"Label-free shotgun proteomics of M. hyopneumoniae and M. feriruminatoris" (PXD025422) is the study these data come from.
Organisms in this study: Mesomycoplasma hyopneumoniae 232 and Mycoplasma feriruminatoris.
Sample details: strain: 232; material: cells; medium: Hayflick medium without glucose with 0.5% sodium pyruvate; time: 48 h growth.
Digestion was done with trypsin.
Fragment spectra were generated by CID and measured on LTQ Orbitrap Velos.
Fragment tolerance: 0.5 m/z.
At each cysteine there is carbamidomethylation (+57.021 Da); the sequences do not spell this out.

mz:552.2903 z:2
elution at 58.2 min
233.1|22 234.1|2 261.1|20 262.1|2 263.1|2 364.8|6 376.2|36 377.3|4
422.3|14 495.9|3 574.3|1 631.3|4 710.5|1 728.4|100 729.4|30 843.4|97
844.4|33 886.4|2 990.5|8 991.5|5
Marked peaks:
a2: 233.1
b2: 261.1
y7^2+: 364.8
b3: 376.2
b3 M+1: 377.3
y8^2+: 422.3
y9^2+: 495.9
y5: 574.3
y6: 631.3
y7-H2O: 710.5
y7: 728.4
y7 M+1: 729.4
y8: 843.4
y8 M+1: 844.4
b8: 886.4
y9: 990.5
y9 M+1: 991.5
What it could be:
  IFDPGNELAK (confidence 99%)
Modifications: none; Formula: C50H78N12O16; Error: +0.2 ppm; Explained intensity: 98%; Bonds covered: 6 of 9; Taxon: Mesomycoplasma hyopneumoniae; Neutral mass: 1102.566 Da; Stretches of unproven order: N6-L8, A9-K10